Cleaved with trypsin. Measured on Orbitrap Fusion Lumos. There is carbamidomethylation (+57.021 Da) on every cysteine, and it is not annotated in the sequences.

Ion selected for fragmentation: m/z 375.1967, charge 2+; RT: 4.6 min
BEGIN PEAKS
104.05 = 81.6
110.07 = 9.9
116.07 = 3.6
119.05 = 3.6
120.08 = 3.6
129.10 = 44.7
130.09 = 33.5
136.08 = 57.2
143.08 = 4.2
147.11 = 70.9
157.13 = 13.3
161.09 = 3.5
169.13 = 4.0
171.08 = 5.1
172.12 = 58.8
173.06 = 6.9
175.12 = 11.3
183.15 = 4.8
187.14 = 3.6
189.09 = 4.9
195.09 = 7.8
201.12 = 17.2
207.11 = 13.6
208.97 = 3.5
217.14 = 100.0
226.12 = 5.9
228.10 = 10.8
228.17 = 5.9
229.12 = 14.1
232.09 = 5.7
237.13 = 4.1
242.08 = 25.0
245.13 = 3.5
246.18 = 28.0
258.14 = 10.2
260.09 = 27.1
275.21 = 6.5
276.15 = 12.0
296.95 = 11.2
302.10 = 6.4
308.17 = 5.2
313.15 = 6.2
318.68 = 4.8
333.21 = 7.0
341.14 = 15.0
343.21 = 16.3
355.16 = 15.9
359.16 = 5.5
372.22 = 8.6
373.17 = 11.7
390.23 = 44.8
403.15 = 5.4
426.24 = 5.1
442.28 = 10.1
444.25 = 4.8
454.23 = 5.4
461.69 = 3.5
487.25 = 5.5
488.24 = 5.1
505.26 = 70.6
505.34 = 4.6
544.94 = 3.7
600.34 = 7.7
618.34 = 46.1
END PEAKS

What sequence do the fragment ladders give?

For precursor m/z 375.1967 and charge 2+: neutral mass 748.379 Da.

From a start of water plus a proton (19.018), the y ions read from the C-terminal end:
y1 147.11: +128.09 = K
y2 246.18: +99.07 = V
y3 333.21: +87.03 = S
y4 390.23: +57.02 = G
y5 505.26: +115.03 = D
y6 618.34: +113.08 = L/I
Remaining mass between the last y ion and MH+: 131.05 = M

Answer: the peptide is MLDGSVK, with calculated mass 748.379 Da. Telling L from I takes more than these masses.

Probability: 99%
Annotation:
147.11  y1
246.18  y2
333.21  y3
390.23  y4
505.26  y5
618.34  y6
245.13  b2
129.10  y1-H2O
130.09  y1-NH3
228.17  y2-H2O
372.22  y4-H2O
487.25  y5-H2O
600.34  y6-H2O
217.14  a2
173.06  int. DG
201.12  int. LD-CO
229.12  int. LD
242.08  int. DGS-H2O
260.09  int. DGS
359.16  int. DGSV
373.17  int. LDGS
104.05  imm. M